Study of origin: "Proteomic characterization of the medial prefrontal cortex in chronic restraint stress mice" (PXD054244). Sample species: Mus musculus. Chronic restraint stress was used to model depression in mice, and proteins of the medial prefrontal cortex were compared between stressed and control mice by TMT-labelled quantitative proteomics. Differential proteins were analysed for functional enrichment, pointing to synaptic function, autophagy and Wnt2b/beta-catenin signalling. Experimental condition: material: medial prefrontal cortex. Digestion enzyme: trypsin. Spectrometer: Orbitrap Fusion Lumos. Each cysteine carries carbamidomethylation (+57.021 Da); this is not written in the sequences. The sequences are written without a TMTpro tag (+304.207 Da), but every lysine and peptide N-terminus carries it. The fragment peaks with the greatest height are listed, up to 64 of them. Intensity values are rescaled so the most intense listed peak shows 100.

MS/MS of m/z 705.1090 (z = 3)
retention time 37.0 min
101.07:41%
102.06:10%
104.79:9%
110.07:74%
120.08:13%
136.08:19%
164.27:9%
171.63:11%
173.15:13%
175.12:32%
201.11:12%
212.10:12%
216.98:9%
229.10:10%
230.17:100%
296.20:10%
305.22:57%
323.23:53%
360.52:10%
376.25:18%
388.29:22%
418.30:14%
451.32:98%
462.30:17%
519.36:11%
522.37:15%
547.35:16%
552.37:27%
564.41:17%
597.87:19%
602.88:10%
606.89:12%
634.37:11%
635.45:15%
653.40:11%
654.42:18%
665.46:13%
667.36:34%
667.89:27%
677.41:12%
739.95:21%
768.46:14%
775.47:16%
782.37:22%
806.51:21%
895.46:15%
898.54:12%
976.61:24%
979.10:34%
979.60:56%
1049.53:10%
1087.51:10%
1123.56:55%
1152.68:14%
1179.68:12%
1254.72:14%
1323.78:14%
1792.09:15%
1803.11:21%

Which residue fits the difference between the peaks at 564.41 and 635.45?
Delta = 71.04; match: alanine (A) (residue mass 71.04).

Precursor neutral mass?
The m/z less the proton mass (1.00728), all multiplied by 3, is 2112.305 Da.

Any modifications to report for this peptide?
No, none to report.

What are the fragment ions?
y1 451.32, y2 564.41, y3 635.45, y5 806.51, y7 976.61, b3^2 462.30, b6^2 597.87, b7^2 654.42, b9^2 739.95, b10^2 775.47, immonium E 102.06, intact tag 305.22

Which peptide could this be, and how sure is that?
GKELTGLGNALK 90%

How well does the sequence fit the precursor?
Theory gives m/z 705.1102; the error is then -1.7 ppm.

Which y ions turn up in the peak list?
y1, y2, y3, y5 and y7.

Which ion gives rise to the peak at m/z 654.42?
m/z 654.42 is due to b7^2, that is, the first 7 residues (GKELTGL), charge 2+.